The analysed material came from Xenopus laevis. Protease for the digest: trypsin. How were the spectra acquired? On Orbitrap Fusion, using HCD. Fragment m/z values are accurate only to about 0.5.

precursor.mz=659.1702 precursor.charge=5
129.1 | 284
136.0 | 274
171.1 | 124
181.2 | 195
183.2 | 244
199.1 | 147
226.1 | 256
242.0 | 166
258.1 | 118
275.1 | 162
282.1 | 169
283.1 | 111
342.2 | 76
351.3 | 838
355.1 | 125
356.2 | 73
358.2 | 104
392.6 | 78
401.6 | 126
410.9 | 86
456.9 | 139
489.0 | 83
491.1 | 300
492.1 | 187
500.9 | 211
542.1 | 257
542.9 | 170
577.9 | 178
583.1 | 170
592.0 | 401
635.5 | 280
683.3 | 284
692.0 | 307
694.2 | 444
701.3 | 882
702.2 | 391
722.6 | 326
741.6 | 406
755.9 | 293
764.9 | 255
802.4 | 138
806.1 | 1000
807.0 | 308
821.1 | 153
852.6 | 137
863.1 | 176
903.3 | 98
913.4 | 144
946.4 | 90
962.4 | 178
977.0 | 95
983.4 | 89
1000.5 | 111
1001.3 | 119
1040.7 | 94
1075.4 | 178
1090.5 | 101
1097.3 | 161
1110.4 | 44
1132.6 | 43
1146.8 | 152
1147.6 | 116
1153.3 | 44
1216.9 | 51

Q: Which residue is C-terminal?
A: The residue is lysine (K).

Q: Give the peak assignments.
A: 806.1 b15^2, 701.3 y6, 351.3 y6^2, 694.2 b19^3, 741.6 b14^2, 592.0 b11^2, 702.2 y6 13C, 692.0 b13^2, 491.1 y4, 129.1 y1-H2O, 635.5 b12^2, 764.9 b21^3, 500.9 y9^2, 275.1 y2, 1097.3 b20^2, 1146.8 b21^2, 802.4 y7, 171.1 b2, 258.1 y2-NH3, 1000.5 y9, 903.3 y8, 1040.7 b19^2, 983.4 y9-NH3, 342.2 y6-H2O^2

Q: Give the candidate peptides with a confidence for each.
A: IGPKKPLPDHVSIVEPKDEIVPTTPISEQK, probability 0.99

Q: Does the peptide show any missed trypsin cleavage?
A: 2, on the C-terminal side of K4 and K17.

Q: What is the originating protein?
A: Small ribosomal subunit protein uS3A (rps3-a, P02350), residues 198 to 227 (shared; other genes: 2).

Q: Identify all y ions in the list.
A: y2, y4, y6, y7, y8 and y9.

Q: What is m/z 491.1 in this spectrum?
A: Assignment for m/z 491.1: y4, i.e. the last 4 residues (SEQK), charge 1+.